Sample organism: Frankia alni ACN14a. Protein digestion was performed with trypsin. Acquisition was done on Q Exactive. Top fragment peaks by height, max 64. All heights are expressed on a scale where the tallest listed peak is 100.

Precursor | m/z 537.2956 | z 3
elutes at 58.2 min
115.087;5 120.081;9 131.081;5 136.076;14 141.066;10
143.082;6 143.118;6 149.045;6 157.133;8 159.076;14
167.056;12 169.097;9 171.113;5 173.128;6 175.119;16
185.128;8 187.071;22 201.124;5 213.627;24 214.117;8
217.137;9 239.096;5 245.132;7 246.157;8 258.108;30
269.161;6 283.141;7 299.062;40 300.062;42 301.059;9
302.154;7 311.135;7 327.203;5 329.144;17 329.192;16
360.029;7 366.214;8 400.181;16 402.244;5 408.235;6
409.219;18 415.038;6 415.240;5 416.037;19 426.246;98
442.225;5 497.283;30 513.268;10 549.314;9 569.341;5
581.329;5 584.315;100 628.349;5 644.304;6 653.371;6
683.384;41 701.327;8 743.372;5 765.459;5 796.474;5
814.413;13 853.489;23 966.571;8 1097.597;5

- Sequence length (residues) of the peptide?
  Residue count: 17.

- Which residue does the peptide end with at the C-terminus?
  Arginine, R.

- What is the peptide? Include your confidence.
  - ADAAAIMLGLVSAPPGR 99%

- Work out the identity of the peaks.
  int. AA-CO (115.087); int. AA (143.082); int. LG-CO (143.118); int. AI-CO (157.133); a2 (159.076); int. AP (169.097); int. LG (171.113); y1 (175.119); int. AI (185.128); b2 (187.071); y4++ (213.627); int. AAA (214.117); int. IM-CO (217.137); int. IM (245.132); b3 (258.108); int. MLG (302.154); b4-H2O (311.135); int. AAAI (327.203); b4 (329.144); y3 (329.192); b5 (400.181); y4-H2O (408.235); y4-NH3 (409.219); int. IMLG (415.240); y4 (426.246); y5 (497.283); b6 (513.268); y11++ (549.314); y6 (584.315); b7 (644.304); y7 (683.384); y8 (796.474); b9 (814.413); y9 (853.489); y10 (966.571)

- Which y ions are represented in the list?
  y1, y3, y4, y5, y6, y7, y8, y9, y10 and y11.

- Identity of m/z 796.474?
  Peak m/z 796.474 -> y8: the last 8 residues (LVSAPPGR), charge 1+.

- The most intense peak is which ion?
  At m/z 584.315: y6, corresponding to the last 6 residues (SAPPGR), charge 1+.